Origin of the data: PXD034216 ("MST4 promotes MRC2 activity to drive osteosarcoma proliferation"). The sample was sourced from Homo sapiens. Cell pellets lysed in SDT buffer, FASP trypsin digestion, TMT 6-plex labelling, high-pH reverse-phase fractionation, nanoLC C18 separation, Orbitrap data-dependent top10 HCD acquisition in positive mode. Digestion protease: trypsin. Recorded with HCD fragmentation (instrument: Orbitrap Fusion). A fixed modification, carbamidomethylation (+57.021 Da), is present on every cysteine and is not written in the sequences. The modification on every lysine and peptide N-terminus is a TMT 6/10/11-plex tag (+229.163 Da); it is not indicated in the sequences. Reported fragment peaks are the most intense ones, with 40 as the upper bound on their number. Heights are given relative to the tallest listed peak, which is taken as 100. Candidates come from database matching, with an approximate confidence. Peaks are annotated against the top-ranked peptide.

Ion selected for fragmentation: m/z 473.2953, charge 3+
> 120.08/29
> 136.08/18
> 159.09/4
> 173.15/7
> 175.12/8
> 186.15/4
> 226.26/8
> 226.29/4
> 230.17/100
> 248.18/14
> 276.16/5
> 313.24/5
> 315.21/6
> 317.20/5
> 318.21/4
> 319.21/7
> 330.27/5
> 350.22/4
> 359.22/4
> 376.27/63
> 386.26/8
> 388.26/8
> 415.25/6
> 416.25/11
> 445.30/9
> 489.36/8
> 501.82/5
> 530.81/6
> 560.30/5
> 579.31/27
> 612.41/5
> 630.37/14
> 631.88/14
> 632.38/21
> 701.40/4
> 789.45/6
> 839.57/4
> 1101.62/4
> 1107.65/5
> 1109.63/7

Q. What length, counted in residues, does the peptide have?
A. Length: 7 residues.

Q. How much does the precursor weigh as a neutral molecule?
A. 1416.864 Da, which is the difference m/z − 1.00728 multiplied by 3.

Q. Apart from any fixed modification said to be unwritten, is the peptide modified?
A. No, nothing to report.

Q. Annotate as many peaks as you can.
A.
230.17  cleaved tag
376.27  y1
579.31  b2
136.08  immonium Y
416.25  b1
388.26  a1
789.45  b4
612.41  y3-NH3
501.82  y6²⁺
159.09  immonium W
839.57  y5

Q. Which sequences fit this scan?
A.
- WYPLRPK	high, 95%